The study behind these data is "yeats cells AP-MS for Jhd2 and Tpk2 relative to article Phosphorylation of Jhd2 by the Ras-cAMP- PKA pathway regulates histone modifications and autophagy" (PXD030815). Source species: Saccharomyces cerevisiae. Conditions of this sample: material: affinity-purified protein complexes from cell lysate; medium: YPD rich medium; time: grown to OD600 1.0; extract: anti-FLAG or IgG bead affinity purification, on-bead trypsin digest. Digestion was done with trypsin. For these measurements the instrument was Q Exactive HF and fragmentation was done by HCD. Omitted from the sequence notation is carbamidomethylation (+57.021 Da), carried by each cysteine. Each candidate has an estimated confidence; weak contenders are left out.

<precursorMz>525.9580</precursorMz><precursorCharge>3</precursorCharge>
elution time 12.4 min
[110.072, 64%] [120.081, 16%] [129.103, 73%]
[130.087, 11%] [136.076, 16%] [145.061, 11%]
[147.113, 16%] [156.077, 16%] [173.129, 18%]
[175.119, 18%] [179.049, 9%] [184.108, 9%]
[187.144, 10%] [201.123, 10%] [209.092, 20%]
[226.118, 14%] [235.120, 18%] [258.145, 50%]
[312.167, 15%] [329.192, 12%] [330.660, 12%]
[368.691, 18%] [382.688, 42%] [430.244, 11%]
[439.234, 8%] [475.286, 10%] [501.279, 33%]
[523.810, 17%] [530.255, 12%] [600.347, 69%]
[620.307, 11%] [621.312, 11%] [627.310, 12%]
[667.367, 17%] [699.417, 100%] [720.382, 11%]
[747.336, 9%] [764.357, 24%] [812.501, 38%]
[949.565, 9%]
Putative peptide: NKDTAPHIVVATPGR
Est. probability: 99%
Modifications: none; Backbone bonds with an ion: 10 of 14; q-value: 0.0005; Protein: ATP-dependent RNA helicase SUB2 (SUB2, Q07478); Location: 180-194; Protein's organism: Saccharomyces cerevisiae; Precursor neutral mass: 1574.852 Da
Assigned peaks:
110.072  imm. H
175.119  y(1)
226.118  b(2)-NH3
235.120  internal-PH
312.167  y(3)-NH3
329.192  y(3)
382.688  b(7)++
430.244  y(4)
439.234  b(8)++
475.286  y(9)++
501.279  y(5)
523.810  y(10)++
530.255  b(5)
600.347  y(6)
627.310  b(6)
667.367  y(13)++
699.417  y(7)
747.336  b(7)-NH3
812.501  y(8)
949.565  y(9)